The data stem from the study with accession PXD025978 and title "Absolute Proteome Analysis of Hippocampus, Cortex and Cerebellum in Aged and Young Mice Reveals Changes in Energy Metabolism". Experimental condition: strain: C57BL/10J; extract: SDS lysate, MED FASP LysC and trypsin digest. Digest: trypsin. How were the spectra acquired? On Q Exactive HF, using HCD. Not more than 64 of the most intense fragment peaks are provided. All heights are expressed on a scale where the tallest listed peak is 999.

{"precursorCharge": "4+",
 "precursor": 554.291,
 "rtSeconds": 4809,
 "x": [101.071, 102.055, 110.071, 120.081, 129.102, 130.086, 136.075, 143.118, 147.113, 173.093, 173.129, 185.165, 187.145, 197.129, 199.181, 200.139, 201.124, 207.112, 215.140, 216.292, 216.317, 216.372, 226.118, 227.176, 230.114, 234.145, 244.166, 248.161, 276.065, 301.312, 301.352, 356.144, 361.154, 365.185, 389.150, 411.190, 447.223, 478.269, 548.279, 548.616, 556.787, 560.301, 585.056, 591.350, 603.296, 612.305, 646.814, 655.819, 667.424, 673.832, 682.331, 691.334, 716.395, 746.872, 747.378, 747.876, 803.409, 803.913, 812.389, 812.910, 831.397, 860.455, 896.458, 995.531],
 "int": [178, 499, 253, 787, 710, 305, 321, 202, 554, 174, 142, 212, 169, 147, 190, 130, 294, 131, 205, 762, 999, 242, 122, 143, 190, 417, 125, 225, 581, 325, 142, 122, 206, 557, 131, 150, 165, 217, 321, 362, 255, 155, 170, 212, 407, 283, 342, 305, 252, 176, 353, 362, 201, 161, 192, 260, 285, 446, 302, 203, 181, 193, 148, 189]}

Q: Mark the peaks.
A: 129.102 [y1-H2O] | 365.185 [y3] | 147.113 [y1] | 102.055 [a1] | 803.913 [b14-H2O^2 isotope] | 234.145 [y2] | 603.296 [b10-H2O^2] | 691.334 [b12^2] | 682.331 [b12-H2O^2] | 646.814 [b11-H2O^2] | 548.279 [b9^2] | 130.086 [y1-NH3] | 655.819 [b11^2] | 812.389 [b14^2] | 803.409 [b14-H2O^2] | 612.305 [b10^2] | 747.876 [b13^2] | 110.071 [H immonium] | 478.269 [y4] | 591.350 [y5] | 215.140 [a2] | 101.071 [Q immonium] | 560.301 [y10^2]

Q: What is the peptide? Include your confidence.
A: ELRTSLEEHQSALELIMSK
Confidence: very high

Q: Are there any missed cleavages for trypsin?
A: 1 missed, following R3.

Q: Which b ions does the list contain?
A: b9, b10, b11, b12, b13 and b14.

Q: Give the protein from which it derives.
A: FGFR1 oncogene partner 2 homolog (Fgfr1op2, Q9CRA9), residues 85 to 103.